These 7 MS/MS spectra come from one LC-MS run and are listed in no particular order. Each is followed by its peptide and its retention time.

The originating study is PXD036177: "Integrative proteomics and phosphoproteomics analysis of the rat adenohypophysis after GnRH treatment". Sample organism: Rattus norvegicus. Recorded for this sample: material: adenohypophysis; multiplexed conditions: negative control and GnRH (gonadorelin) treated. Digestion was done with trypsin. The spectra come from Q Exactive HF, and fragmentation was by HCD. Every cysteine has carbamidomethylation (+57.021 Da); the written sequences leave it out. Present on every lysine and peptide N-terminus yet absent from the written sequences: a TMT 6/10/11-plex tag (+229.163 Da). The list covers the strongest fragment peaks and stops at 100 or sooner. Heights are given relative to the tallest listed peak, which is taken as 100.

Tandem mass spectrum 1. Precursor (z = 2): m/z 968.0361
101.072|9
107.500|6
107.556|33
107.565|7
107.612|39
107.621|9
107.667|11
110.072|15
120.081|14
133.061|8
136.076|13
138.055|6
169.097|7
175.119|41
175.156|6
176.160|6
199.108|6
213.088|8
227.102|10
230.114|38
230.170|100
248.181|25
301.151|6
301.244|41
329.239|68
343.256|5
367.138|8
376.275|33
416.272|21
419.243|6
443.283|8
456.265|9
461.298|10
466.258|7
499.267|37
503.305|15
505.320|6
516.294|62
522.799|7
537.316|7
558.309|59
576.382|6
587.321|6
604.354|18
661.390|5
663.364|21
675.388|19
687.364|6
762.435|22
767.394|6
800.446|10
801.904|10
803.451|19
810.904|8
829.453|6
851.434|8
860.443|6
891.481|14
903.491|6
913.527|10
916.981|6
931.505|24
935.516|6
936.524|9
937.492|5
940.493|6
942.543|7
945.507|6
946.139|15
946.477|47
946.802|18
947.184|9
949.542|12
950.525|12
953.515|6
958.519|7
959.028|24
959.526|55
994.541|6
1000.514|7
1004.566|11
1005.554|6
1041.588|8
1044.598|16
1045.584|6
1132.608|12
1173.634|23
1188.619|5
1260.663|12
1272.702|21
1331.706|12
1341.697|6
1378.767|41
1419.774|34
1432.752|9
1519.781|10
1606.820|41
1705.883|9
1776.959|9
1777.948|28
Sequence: VSSTAQQIEVFPPFR
Confidence in the match: confident
Annotated peaks: tag ion = 230.17, b(1)+ = 329.24, y(4)+ = 516.29, precursor-NH3++ = 959.53, y(14)+ = 1606.82, y(1)+ = 175.12, a(1)+ = 301.24, y(4)-NH3+ = 499.27, b(11)+ = 1419.77, b(7)+ = 931.51, precursor-H2O++ = 959.03, b(9)+ = 1173.63, y(6)+ = 762.44, y(5)+ = 663.36, b(10)+ = 1272.70, b(2)+ = 416.27, b(6)+ = 803.45, b(5)+ = 675.39, b(4)+ = 604.35, b(8)+ = 1044.60, b(3)+ = 503.31, immonium F = 120.08, y(7)+ = 891.48, y(11)+ = 1331.71, y(9)+ = 1132.61, y(10)+ = 1260.66, y(8)+ = 1004.57, y(13)+ = 1519.78, immonium Q = 101.07, y(12)+ = 1432.75, int TAQ = 301.15, y(3)+ = 419.24
Recorded at 47.5 min

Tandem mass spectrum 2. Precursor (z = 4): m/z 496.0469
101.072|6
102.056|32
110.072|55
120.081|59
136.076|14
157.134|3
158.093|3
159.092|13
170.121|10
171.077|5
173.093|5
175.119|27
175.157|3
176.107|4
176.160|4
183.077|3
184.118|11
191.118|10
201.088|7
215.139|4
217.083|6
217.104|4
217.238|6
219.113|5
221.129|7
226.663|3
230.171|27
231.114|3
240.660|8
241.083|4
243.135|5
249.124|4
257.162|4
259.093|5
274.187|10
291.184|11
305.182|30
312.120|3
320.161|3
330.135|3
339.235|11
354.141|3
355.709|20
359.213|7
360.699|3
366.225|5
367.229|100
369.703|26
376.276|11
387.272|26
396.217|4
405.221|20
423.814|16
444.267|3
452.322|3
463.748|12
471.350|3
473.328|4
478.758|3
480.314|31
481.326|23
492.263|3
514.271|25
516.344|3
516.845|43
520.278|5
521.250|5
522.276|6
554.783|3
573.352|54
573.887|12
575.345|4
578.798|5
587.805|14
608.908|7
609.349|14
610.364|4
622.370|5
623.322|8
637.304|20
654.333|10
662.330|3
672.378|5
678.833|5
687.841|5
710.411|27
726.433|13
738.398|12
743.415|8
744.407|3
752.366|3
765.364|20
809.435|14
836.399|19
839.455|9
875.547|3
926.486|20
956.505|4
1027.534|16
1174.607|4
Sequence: EYDQALADLKK
Confidence in the match: confident
Annotated peaks: y(5)++ = 516.85, immonium E = 102.06, tag ion = 230.17, y(4)++ = 481.33, b(3)+ = 637.30, b(4)+ = 765.36, b(5)+ = 836.40, y(3)++ = 423.81, immonium Y = 136.08, y(1)+ = 376.28, y(7)++ = 608.91, b(1)+ = 359.21, b(2)+ = 522.28, immonium Q = 101.07
Looks chimeric with: HLEEAFTSEHWLVR (4+), giving y(1)+ = 175.12, y(2)+ = 274.19, y(3)+ = 387.27, b(2)+ = 480.31, y(4)+ = 573.35, y(5)+ = 710.41, b(4)+ = 738.40, b(5)+ = 809.44, y(6)+ = 839.46, y(7)+ = 926.49, b(6)+ = 956.51, y(8)+ = 1027.53, y(9)+ = 1174.61
Recorded at 40.6 min

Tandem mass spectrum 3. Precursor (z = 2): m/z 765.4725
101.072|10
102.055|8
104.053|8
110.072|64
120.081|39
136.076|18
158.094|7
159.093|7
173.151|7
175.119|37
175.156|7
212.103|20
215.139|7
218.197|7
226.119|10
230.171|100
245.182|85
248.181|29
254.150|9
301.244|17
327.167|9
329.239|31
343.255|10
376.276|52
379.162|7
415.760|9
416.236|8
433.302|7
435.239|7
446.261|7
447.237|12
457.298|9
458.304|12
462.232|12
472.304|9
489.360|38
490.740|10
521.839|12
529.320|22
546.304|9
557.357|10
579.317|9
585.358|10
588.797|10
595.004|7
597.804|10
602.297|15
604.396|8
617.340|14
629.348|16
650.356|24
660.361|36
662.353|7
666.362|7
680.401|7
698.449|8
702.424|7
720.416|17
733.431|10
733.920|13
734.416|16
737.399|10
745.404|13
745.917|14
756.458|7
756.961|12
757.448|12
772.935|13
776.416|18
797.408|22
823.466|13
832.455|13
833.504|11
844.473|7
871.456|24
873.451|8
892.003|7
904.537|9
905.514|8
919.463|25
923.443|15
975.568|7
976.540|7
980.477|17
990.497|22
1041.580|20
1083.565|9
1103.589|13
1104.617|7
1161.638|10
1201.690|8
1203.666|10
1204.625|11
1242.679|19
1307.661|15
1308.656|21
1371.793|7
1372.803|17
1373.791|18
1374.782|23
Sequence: VQQLVEDIK
Confidence in the match: confident
Annotated peaks: tag ion = 230.17, y(1)+ = 376.28, y(2)+ = 489.36, b(1)+ = 329.24, b(7)+ = 1041.58, a(1)+ = 301.24, precursor-NH3++ = 756.96, a(3)+ = 557.36, immonium Q = 101.07, y(4)+ = 733.43, b(3)+ = 585.36, b(2)+ = 457.30, b(4)+ = 698.45, y(8)+ = 1201.69, immonium E = 102.06, precursor-H2O++ = 756.46
Looks chimeric with: LGNDFM(ox)GLTLASSQAVSNAR (3+), giving y(1)+ = 175.12, y(5)+ = 546.30, y(6)+ = 617.34, b(4)+ = 629.35, b(5)+ = 776.42, y(9)+ = 919.46, b(7)+ = 980.48, y(10)+ = 990.50, y(11)+ = 1103.59, y(12)+ = 1204.63
Recorded at 46.6 min

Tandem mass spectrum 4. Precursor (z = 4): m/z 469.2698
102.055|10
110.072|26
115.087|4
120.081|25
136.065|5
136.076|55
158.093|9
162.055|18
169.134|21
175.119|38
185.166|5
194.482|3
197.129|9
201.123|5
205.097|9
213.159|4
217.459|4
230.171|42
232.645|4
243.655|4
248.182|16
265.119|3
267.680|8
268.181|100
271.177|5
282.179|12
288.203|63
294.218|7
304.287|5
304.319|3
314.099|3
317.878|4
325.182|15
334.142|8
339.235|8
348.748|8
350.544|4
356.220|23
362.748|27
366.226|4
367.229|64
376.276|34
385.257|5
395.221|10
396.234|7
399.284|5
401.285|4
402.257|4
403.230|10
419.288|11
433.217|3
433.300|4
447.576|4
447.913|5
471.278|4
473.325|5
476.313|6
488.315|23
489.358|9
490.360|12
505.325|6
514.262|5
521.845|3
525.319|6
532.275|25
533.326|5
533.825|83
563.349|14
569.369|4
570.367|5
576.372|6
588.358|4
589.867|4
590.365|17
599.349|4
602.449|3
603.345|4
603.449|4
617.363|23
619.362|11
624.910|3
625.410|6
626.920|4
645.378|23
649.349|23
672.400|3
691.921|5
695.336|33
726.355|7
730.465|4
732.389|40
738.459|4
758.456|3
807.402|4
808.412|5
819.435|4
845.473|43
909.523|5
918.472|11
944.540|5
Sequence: KHINDLYEDLR
Confidence in the match: confident
Annotated peaks: b(5)++ = 533.83, y(2)+ = 288.20, immonium Y = 136.08, tag ion = 230.17, y(1)+ = 175.12, y(5)+ = 695.34, b(2)++ = 362.75, immonium H = 110.07, y(4)+ = 532.28, b(5)+++ = 356.22, b(6)++ = 590.37, b(3)++ = 419.29, y(3)+ = 403.23, immonium E = 102.06, y(1)-NH3+ = 158.09, b(1)++ = 294.22, b(4)++ = 476.31, y(4)-H2O+ = 514.26, y(2)-NH3+ = 271.18, b(4)+++ = 317.88
Looks chimeric with: HPVLDESLIR (3+), giving y(3)+ = 401.29, b(3)+ = 563.35, y(5)+ = 617.36, y(6)+ = 732.39, y(7)+ = 845.47, y(8)+ = 944.54
Recorded at 32.4 min

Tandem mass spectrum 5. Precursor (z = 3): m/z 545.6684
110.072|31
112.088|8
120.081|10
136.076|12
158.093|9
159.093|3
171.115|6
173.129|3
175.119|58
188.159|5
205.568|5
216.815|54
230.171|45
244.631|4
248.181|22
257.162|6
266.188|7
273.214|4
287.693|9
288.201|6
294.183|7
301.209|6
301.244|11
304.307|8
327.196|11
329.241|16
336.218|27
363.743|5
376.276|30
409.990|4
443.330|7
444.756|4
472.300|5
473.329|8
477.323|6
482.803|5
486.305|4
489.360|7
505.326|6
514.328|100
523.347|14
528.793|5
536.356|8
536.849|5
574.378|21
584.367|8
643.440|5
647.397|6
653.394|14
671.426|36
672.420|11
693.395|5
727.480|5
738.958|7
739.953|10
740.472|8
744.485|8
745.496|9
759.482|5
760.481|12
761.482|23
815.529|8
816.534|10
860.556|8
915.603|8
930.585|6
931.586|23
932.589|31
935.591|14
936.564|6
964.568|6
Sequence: APSVSPPVPPTK
Confidence in the match: confident
Annotated peaks: tag ion = 230.17, y(4)+ = 671.43, y(1)+ = 376.28, y(4)++ = 336.22, y(3)+ = 574.38, b(5)-H2O+ = 653.39, y(3)++ = 287.69, b(4)+ = 584.37, b(1)+ = 301.21, y(2)+ = 477.32, b(8)+ = 964.57, y(7)++ = 482.80, a(1)+ = 273.21
Recorded at 34.8 min

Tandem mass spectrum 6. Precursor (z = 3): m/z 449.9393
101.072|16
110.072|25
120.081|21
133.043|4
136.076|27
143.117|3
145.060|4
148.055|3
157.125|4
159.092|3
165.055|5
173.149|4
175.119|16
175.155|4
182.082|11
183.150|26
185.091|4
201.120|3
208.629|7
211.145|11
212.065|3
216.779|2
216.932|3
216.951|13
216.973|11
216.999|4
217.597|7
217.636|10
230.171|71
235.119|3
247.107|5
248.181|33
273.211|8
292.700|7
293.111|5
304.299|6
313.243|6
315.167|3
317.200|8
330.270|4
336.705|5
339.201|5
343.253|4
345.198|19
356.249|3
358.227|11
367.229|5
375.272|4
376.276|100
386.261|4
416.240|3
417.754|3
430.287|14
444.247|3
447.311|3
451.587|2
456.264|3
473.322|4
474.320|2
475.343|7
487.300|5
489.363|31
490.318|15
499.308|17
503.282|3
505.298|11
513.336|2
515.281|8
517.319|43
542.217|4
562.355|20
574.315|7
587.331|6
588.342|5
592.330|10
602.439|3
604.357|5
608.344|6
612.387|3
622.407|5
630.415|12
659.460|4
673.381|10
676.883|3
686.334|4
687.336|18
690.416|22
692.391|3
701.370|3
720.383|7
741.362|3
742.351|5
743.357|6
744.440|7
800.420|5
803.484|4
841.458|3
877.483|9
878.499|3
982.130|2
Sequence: SLSLNNNK
Confidence in the match: confident
Annotated peaks: y(1)+ = 376.28, tag ion = 230.17, b(3)+ = 517.32, b(3)-H2O+ = 499.31, y(2)+ = 490.32, b(2)+ = 430.29, b(4)+ = 630.42, b(1)+ = 317.20, b(5)+ = 744.44, y(3)-NH3+ = 587.33, y(3)+ = 604.36, int SLN = 315.17, b(4)-H2O+ = 612.39, b(6)-NH3+ = 841.46, y(5)++ = 416.24, y(4)-NH3+ = 701.37
Recorded at 27.7 min

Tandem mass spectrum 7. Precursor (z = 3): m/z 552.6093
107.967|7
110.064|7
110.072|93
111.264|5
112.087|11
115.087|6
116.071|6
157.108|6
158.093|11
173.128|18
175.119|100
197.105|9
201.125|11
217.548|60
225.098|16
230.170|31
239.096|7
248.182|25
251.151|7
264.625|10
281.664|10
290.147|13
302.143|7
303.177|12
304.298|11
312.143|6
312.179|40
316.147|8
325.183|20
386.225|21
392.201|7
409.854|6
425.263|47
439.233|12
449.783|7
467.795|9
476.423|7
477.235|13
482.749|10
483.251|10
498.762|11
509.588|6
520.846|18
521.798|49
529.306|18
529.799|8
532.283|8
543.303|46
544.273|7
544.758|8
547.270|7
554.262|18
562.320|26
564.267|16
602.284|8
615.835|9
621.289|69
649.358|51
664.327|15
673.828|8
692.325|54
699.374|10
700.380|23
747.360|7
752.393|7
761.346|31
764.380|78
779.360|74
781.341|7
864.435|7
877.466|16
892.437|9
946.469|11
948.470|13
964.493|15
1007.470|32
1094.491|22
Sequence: CSSGASLDSHLHR
Confidence in the match: confident
Annotated peaks: y(1)+ = 175.12, immonium H = 110.07, y(6)+ = 764.38, b(6)+ = 779.36, b(4)+ = 621.29, b(5)+ = 692.33, y(5)+ = 649.36, y(3)+ = 425.26, y(2)+ = 312.18, b(8)+ = 1007.47, b(6)-H2O+ = 761.35, tag ion = 230.17, y(4)+ = 562.32, b(9)+ = 1094.49, y(5)++ = 325.18, int SL-CO = 173.13, y(7)+ = 877.47, int SH = 225.10, b(3)+ = 564.27, a(5)+ = 664.33, y(8)+ = 964.49, b(2)+ = 477.24, y(7)++ = 439.23, y(1)-NH3+ = 158.09, immonium R-NH3 = 112.09, int SL = 201.13, y(8)++ isotope = 483.25, y(8)++ = 482.75, y(4)++ = 281.66, b(7)+ = 892.44, int SH-CO = 197.11, y(6)-NH3+ = 747.36, int HL = 251.15, y(1)-H2O+ = 157.11
Recorded at 13.9 min